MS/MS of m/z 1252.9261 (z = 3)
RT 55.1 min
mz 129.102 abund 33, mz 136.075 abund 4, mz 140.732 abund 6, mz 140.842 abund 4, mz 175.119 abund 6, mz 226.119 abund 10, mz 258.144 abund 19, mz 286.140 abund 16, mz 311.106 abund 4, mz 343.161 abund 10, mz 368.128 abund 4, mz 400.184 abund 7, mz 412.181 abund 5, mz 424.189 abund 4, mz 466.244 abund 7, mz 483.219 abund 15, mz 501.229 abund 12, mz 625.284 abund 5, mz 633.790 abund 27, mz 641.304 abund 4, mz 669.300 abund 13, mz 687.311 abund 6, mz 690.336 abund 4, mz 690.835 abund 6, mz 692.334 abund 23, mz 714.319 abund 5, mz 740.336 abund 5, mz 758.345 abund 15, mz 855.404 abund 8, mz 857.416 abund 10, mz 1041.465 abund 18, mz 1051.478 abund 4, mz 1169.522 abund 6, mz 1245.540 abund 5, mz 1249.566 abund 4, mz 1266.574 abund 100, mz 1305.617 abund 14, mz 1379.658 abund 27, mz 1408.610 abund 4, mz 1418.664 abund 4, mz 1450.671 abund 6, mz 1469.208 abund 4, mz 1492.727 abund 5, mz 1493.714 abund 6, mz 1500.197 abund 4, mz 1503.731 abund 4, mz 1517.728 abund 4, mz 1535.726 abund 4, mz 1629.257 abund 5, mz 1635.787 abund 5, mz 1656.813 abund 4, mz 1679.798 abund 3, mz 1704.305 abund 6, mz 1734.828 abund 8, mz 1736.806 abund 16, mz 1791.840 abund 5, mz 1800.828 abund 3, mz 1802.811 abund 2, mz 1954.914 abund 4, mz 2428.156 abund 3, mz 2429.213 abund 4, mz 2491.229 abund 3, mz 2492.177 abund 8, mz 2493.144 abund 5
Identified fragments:
ion	m/z
y1 +R	175.119
y3 +YQ	466.244
y5 +PE	692.334
y6 +Y	855.404
y8 +GE	1041.465
y9 +Q	1169.522
y10 +P	1266.574
y10 2+	633.790
y11 +L	1379.658
y11 2+	690.336
y12 +I	1492.727
y23 2+	1450.671
y24 2+ +V	1500.197
y25 2+ +A	1535.726
y30 2+	1800.828
b2 +(cam)-VE	286.140
b3 +G	343.161
b4 +G	400.184
b5 +T	501.229
b6 +W	687.311
b7 +A	758.345
b8 +V	857.416
b11 +YER	1305.617
b15	1734.828
b16 +G	1791.840
b17 +Y	1954.914
b18 2+ +M(ox)	1051.478
y10-NH3 2+	625.284
y23-CH4SO 2+	1418.664
y25-CH4SO 2+	1503.731
b5-H2O	483.219
b6-H2O	669.300
b7-H2O	740.336
a1	129.102
a2	258.144
internal PQ	226.119
internal YM(ox)	311.106
internal GYM(ox)	368.128
internal PQGE	412.181
internal M(ox)YI	424.189
imm. Y	136.075
y11 2+ M+1	690.835
Proposed peptide: (cam)-VEGGTWAVYERPNFAGYM(ox)YILPQGEYPEYQR, 0.90
Mods: carbamidomethylation on the N-terminus and oxidation on M18; Chemical formula: C173H242N42O51S; Bond coverage: 22 of 30; From protein: Gamma-crystallin S (CRYGS, P22914); Location: 42-72; Taxon: Homo sapiens; Measured neutral mass: 3755.756 Da

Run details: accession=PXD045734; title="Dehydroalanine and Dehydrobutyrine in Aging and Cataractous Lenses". Material from Homo sapiens was analysed. The digestion used trypsin. Setup: Q Exactive, HCD.